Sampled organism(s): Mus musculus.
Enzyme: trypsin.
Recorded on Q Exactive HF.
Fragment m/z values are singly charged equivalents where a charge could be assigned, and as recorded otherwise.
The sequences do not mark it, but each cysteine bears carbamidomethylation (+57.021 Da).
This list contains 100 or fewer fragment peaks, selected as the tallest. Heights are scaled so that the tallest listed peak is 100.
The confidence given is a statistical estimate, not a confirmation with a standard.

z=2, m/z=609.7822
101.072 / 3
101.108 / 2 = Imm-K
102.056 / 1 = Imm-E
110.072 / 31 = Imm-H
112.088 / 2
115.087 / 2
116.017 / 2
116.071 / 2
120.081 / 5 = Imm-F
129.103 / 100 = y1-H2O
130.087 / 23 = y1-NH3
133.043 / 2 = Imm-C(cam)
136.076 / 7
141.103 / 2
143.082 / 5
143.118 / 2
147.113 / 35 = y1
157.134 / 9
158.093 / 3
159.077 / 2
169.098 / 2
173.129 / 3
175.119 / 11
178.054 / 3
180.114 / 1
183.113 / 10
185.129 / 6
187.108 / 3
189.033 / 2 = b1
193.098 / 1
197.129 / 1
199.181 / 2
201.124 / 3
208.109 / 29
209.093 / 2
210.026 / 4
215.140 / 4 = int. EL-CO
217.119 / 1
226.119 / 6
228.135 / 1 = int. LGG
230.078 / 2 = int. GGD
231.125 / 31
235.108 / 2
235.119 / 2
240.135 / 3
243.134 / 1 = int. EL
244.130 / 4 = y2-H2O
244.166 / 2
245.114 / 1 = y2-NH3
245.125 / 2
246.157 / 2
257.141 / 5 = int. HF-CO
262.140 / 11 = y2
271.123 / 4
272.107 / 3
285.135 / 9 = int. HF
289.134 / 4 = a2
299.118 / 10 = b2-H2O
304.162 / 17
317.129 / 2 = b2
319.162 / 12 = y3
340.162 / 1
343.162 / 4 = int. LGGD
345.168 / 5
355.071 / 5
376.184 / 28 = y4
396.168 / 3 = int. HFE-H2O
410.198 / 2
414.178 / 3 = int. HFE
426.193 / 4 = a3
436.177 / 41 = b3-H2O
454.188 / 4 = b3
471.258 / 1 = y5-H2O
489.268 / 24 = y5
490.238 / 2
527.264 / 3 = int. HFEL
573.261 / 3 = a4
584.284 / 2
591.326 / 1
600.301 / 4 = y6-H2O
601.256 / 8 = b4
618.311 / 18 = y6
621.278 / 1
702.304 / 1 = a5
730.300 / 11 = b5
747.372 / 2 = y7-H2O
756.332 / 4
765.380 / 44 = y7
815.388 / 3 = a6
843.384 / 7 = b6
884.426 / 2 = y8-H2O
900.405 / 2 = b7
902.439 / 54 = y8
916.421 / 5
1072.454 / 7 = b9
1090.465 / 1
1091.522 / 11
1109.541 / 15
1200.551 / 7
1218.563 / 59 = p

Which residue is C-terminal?
Lysine, K.

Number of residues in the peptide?
A total of 10 residues.

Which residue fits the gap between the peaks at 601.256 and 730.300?
The gap is 129.044, which matches glutamate (E), residue mass 129.043.

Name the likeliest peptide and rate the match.
[+27.9949]-CKHFELGGDK
Chance of being right: 0.90

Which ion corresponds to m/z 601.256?
m/z 601.256 represents b4, namely the first 4 residues (CKHF), charge 1+.